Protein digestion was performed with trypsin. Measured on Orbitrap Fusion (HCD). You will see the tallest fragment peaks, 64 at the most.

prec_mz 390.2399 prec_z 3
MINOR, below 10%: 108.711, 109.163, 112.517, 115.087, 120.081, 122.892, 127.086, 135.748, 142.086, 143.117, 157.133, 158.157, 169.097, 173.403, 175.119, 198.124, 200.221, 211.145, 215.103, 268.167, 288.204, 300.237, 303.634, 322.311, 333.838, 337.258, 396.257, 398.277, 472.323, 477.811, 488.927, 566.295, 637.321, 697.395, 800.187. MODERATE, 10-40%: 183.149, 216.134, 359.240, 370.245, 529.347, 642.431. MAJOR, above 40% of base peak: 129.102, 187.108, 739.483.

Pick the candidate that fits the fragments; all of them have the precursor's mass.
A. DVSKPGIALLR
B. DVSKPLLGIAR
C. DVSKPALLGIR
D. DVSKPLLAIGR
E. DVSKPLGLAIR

Select E (DVSKPLGLAIR). Per candidate, the matched b and y ions number 9 for A, 8 for B, 7 for C, 7 for D and 11 for E.

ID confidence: high, 99%
Peak assignments: y7 (739.483), a2 (187.108), y5 (529.347), y3 (359.240), y7^2 (370.245), internal SK (216.134), y6 (642.431), internal PL-CO (183.149), y1 (175.119), b2 (215.103), y4 (472.323), internal PL (211.145), y2 (288.204), y9^2 (477.811), b7 (697.395), internal SK-H2O (198.124), internal PLG (268.167)